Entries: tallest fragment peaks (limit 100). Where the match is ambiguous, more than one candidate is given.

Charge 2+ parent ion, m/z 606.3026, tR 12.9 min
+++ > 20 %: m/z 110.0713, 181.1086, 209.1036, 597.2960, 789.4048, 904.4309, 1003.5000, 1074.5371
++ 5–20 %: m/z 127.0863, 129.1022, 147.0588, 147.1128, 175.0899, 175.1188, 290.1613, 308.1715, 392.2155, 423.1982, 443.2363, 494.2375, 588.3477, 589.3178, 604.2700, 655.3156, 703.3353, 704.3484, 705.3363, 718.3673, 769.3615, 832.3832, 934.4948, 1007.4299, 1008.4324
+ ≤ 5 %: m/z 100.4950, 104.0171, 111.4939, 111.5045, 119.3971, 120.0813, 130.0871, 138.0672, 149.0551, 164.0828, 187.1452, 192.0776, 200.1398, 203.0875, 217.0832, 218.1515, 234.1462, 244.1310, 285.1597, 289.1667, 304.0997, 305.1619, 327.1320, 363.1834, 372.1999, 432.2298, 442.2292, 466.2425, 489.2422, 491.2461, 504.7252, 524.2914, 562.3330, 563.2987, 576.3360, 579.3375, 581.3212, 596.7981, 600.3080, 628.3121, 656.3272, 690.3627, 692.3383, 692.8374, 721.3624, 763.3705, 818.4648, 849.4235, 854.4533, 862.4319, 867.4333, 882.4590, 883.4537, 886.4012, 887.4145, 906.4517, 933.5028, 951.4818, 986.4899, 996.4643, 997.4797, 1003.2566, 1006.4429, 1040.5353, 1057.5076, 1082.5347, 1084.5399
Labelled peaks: 110.0713: imm. H, 175.1188: y1+, 181.1086: a2+, 209.1036: b2+, 290.1613: b3-H2O+, 308.1715: b3+, 363.1834: y3+, 423.1982: b4+, 466.2425: a5+, 491.2461: y4+, 494.2375: b5+, 597.2960: parent-H2O++, 718.3673: y6+, 721.3624: b7+, 789.4048: y7+, 849.4235: b8+, 887.4145: y8-NH3+, 904.4309: y8+, 906.4517: b9+, 1003.5000: y9+, 1057.5076: y10-NH3+, 1074.5371: y10+
Putative peptide: HAVDAINQGMR
Certainty: secure
Mods: none
Monoisotopic mass: 1210.5877 Da
Precursor error: +2.4 ppm
Species: Cellulophaga lytica
Order taken from the database: I6-N7
Apparently also in the isolation window: RNTAPDNIDKEEITAK/3 at m/z 605.65, with 147.1128: y1+, 218.1515: y2+, 372.1999: b3+, 443.2363: b4+, 655.3156: b6+, 690.3627: y6+, 769.3615: b7+, 818.4648: y7+

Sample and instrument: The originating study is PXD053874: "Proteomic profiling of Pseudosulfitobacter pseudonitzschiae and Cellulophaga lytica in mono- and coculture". Species listed for the study: Cellulophaga lytica and Pseudosulfitobacter pseudonitzschiae. Conditions of this sample: material: cells from agar colonies; medium: RMAR agar (1.2% agar). The protease used was trypsin. Spectra were acquired by HCD fragmentation; the instrument was Orbitrap Exploris 480.